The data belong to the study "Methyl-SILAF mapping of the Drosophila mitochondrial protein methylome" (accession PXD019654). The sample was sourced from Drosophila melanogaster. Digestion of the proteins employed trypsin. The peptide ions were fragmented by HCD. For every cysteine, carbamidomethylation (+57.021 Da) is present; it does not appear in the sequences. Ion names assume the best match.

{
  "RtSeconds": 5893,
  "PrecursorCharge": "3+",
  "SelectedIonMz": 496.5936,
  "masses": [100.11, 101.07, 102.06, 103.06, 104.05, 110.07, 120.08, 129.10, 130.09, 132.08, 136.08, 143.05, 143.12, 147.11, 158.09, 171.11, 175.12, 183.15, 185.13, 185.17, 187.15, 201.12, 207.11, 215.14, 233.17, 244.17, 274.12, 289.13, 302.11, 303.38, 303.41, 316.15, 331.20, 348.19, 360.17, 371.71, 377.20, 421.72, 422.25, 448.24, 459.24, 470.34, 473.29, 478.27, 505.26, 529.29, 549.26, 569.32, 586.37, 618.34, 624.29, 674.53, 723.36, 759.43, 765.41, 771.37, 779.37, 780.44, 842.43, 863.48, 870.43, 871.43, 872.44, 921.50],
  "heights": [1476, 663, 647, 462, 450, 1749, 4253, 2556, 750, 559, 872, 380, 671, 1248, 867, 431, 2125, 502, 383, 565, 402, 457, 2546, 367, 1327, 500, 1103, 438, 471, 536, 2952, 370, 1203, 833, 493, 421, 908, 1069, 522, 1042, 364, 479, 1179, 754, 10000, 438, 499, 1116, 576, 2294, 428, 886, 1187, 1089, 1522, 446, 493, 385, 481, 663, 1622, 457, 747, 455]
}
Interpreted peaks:
175.12,y1 +R
377.20,y3 +AM
448.24,y4 +A
505.26,y5 +G
618.34,y6 +I
765.41,y7 +F
921.50,y9 +GV
302.11,b2 +DW
624.29,b5 +KHG
723.36,b6 +V
870.43,b7 +F
158.09,y1-NH3
289.13,y2-NH3
360.17,y3-NH3
549.26,b4-H2O
274.12,a2
842.43,a7
143.12,internal IG-CO
171.11,internal IG
422.25,internal KHGV
104.05,imm(M)
110.07,imm(H)
120.08,imm(F)
Leading candidate: DWKHGVFIGAAMR
Est. probability: 0.99
Other contenders: none
Modified residues: none; Theoretical neutral mass: 1486.7503 Da; Explained intensity: 50%; Backbone bonds with an ion: 9 of 12; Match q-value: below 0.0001; Measured neutral mass: 1486.759 Da